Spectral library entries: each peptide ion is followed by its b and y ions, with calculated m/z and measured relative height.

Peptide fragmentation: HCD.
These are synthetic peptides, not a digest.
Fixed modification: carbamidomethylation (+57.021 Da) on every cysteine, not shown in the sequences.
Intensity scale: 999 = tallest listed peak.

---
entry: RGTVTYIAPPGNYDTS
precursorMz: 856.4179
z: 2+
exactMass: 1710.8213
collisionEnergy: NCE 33
peakList:
  207.10: 69  # y2
  315.18: 8  # b3
  414.25: 23  # b4
  431.74: 15  # b8^2
  485.19: 12  # y4
  515.29: 30  # b5
  678.36: 121  # b6
  753.30: 135  # y7
  791.44: 276  # b7
  850.36: 637  # y8
  862.48: 999  # b8
  921.39: 39  # y9
  959.53: 76  # b9
  1113.61: 41  # b11
  1227.65: 92  # b12
  1390.71: 15  # b13
  1505.74: 39  # b14

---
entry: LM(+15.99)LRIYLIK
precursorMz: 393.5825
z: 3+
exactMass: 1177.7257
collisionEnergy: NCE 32
peakList:
  147.11: 999  # y1
  187.14: 13  # y3^2
  260.20: 321  # y2
  261.13: 71  # b2
  265.66: 71  # b4^2
  322.20: 29  # b5^2
  373.28: 70  # y3
  403.27: 31  # y6^2
  403.73: 27  # b6^2
  459.81: 266  # y7^2
  530.31: 201  # b4
  533.33: 206  # y8^2
  536.34: 50  # y4
  643.40: 90  # b5
  649.43: 19  # y5
  806.46: 637  # b6
  919.54: 163  # b7

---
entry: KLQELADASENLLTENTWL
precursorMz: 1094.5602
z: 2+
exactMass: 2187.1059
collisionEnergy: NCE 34
peakList:
  242.19: 142  # b2
  318.18: 999  # y2
  370.24: 310  # b3
  419.23: 156  # y3
  499.29: 321  # b4
  533.27: 35  # y4
  600.30: 396  # b11^2
  612.37: 557  # b5
  656.84: 543  # b12^2
  662.31: 37  # y5
  683.41: 520  # b6
  713.38: 85  # b13^2
  763.91: 110  # b14^2
  798.44: 575  # b7
  869.47: 439  # b8
  935.97: 97  # b17^2
  956.50: 225  # b9
  1085.55: 223  # b10
  1199.59: 390  # b11
  1312.67: 348  # b12
  1425.76: 162  # b13
  1526.81: 32  # b14

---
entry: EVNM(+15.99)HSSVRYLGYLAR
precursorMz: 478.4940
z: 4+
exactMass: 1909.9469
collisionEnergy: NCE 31
peakList:
  175.12: 366  # y1
  180.12: 46  # y3^2
  246.16: 633  # y2
  359.24: 742  # y3
  474.59: 390  # y12^3
  522.30: 185  # y4
  523.60: 213  # y13^3
  555.82: 57  # y9^2
  555.94: 320  # b14^3
  561.62: 462  # y14^3
  579.32: 263  # y5
  599.34: 374  # y10^2
  642.86: 999  # y11^2
  711.39: 844  # y12^2
  855.47: 65  # y7

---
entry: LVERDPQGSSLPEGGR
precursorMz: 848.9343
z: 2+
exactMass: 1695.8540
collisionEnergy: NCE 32
peakList:
  175.12: 111  # y1
  213.16: 50  # b2
  289.16: 330  # y3
  342.20: 60  # b3
  498.30: 114  # b4
  515.26: 161  # y5
  613.33: 981  # b5
  678.34: 251  # y13^2
  859.43: 95  # y9
  1069.53: 111  # b10
  1084.54: 999  # y11
  1182.61: 232  # b11
  1199.57: 128  # y12
  1408.71: 162  # b13

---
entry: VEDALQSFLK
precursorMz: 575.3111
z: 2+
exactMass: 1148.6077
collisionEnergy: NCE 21
peakList:
  147.11: 168  # y1
  229.12: 788  # b2
  260.20: 54  # y2
  344.15: 169  # b3
  415.18: 153  # b4
  461.26: 49  # y8^2
  494.30: 164  # y4
  525.78: 98  # y9^2
  622.36: 261  # y5
  656.33: 61  # b6
  735.44: 238  # y6
  806.48: 222  # y7
  921.50: 999  # y8
  1050.55: 158  # y9

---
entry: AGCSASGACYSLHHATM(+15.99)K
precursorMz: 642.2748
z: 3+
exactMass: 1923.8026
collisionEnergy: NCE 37
peakList:
  129.07: 559  # b2
  147.11: 235  # y1
  289.10: 908  # b3
  294.15: 333  # y2
  376.13: 216  # b4
  395.20: 334  # y3
  447.17: 98  # b5
  466.23: 358  # y4
  470.74: 61  # y8^2
  552.27: 67  # y9^2
  603.29: 703  # y5
  632.28: 373  # y10^2
  667.80: 100  # y11^2
  696.31: 633  # y12^2
  739.83: 722  # y13^2
  740.35: 999  # y6
  775.35: 397  # y14^2
  818.86: 353  # y15^2
  853.43: 163  # y7
  940.47: 473  # y8
  1103.53: 366  # y9
  1263.56: 215  # y10

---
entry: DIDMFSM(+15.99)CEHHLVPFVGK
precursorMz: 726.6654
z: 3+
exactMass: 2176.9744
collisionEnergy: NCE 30
peakList:
  147.11: 61  # y1
  204.13: 240  # y2
  229.12: 497  # b2
  303.20: 162  # y3
  344.15: 949  # b3
  448.77: 25  # y8^2
  450.27: 29  # y4
  475.19: 39  # b4
  517.30: 21  # y9^2
  547.32: 999  # y5
  646.39: 135  # y6
  661.84: 65  # y11^2
  735.36: 89  # y12^2
  759.48: 62  # y7
  778.87: 508  # y13^2
  816.34: 39  # b13^2
  852.41: 577  # y14^2
  896.54: 98  # y8
  917.93: 290  # y15^2
  975.44: 650  # y16^2

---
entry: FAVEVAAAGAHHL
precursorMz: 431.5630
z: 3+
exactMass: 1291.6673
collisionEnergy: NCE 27
peakList:
  132.10: 114  # y1
  219.11: 799  # b2
  239.13: 31  # y4^2
  267.64: 216  # y5^2
  269.16: 381  # y2
  303.16: 342  # y6^2
  318.18: 159  # b3
  338.68: 206  # y7^2
  374.20: 162  # y8^2
  406.22: 254  # y3
  423.73: 287  # y9^2
  447.22: 309  # b4
  477.26: 124  # y4
  488.25: 177  # y10^2
  534.28: 999  # y5
  537.79: 235  # y11^2
  546.29: 206  # b5
  573.31: 145  # y12^2
  605.32: 887  # y6
  617.33: 228  # b6
  676.35: 739  # y7
  688.37: 88  # b7
  747.39: 740  # y8
  846.46: 363  # y9
  975.50: 116  # y10

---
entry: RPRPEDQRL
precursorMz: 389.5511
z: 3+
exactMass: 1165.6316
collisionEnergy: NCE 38
peakList:
  132.10: 56  # y1
  205.63: 164  # b3^2
  254.16: 491  # b2
  288.20: 56  # y2
  318.68: 222  # b5^2
  376.20: 999  # b6^2
  379.20: 21  # y6^2
  410.26: 24  # b3
  416.26: 953  # y3
  440.23: 221  # b7^2
  457.25: 28  # y7^2
  505.77: 229  # y8^2
  531.29: 181  # y4
  660.33: 148  # y5
  757.38: 308  # y6
  879.44: 42  # b7